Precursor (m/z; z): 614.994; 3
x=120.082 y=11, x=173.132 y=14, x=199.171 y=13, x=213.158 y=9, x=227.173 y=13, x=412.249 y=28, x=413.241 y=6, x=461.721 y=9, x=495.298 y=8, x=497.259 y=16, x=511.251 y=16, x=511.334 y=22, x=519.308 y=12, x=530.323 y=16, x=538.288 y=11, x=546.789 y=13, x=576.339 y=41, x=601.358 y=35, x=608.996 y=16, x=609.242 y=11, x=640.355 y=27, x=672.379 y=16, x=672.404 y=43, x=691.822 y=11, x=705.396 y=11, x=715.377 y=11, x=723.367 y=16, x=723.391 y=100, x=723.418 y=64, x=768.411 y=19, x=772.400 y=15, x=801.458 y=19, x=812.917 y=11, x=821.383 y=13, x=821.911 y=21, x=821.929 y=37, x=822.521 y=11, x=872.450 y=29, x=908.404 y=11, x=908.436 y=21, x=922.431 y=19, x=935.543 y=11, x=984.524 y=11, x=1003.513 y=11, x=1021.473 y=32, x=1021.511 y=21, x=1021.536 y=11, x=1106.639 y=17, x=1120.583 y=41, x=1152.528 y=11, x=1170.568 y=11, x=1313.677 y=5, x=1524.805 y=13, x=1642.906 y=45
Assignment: VTVDGHQGNLVFGTIGTK (confident, 99%)
Modified residues: none
Elemental formula: C81H131N23O26
Intensity explained: 39%
Bond coverage: 9 of 17
From protein: Purine nucleoside phosphorylase (D915_005516, A0A4E0RBR6)
Position in protein: 61-78
Species: Fasciola hepatica
Neutral mass: 1841.960 Da
Fragment ions: 723.391 -> y7, 576.339 -> y6, 1120.583 -> b11, 821.929 -> y16^2+, 872.450 -> y17^2+, 908.436 -> b9, 1021.511 -> b10, 1106.639 -> y11, 511.251 -> b10^2+, 608.996 -> prec-18^3+, 772.400 -> y15^2+, 519.308 -> y5, 705.396 -> y7-18, 935.543 -> y9, 812.917 -> y16-18^2+, 120.082 -> imm F, 1003.513 -> b10-18

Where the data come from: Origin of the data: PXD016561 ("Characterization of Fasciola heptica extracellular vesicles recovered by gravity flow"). Biological source: Fasciola hepatica. The sample: material: extracellular vesicles from excretory-secretory products; time: adult stage, 5 h culture; extract: gravity flow dialysis isolation. Enzymatic digestion was performed using trypsin.